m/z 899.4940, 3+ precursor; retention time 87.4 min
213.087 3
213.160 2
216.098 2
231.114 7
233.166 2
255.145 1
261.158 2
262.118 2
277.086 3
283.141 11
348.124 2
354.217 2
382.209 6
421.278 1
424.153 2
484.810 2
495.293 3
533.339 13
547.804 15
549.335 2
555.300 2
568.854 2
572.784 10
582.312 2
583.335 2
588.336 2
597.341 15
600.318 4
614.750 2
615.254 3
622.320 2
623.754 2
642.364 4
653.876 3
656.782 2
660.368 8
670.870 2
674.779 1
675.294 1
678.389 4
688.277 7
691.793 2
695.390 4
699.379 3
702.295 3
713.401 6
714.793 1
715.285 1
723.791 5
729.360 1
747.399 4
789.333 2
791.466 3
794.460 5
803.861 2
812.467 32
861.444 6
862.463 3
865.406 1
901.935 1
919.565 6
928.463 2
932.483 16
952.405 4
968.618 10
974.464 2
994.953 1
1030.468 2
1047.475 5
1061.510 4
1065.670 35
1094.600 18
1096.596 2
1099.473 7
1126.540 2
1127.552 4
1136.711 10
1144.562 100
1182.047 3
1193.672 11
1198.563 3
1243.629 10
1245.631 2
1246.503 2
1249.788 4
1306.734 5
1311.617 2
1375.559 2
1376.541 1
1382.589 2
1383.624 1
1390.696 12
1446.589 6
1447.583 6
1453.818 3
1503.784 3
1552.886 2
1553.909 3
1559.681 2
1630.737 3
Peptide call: LFTHTIVPGQVLFVPDANSPSSTLR
Posterior probability: 99%
Could also be: nothing close
Modifications: none | Formula: C123H194N32O36 | Calculated monoisotopic mass: 2695.4334 Da | Error: +9.9 ppm | Share of listed intensity explained: 58% | Bond coverage: 13 of 24 | Protein match: Nuclear receptor coactivator 7 (NCOA7, Q8NI08) | Protein positions: 144-168 | Measured neutral mass: 2695.460 Da | Residues whose order the peaks leave open: L1-F2, T3-T5, P8-Q10, P15-D16, P20-R25
Matched peaks: 213.087 internal PD, 213.160 internal IV, 233.166 a2, 261.158 b2, 283.141 internal PGQ, 382.209 internal VPGQ, 495.293 internal PGQVL, 547.804 b10 2+, 572.784 y11 2+, 582.312 b5-H2O, 588.336 b11-H2O 2+, 597.341 b11 2+, 600.318 b5, 622.320 y12 2+, 642.364 y6-H2O, 653.876 b12 2+, 660.368 y6, 695.390 b6-H2O, 713.401 b6, 747.399 y7, 794.460 b7-H2O, 812.467 b7, 861.444 y8, 932.483 y9, 1094.600 b10, 1126.540 y11-H2O, 1144.562 y11, 1193.672 b11, 1243.629 y12, 1390.696 y13, 1453.818 b13, 1503.784 y14, 1552.886 b14

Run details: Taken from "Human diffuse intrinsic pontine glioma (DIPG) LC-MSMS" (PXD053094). The material is from Homo sapiens. Digestion of the proteins employed trypsin. Peptides were fragmented with HCD and the spectra were recorded on Q Exactive HF.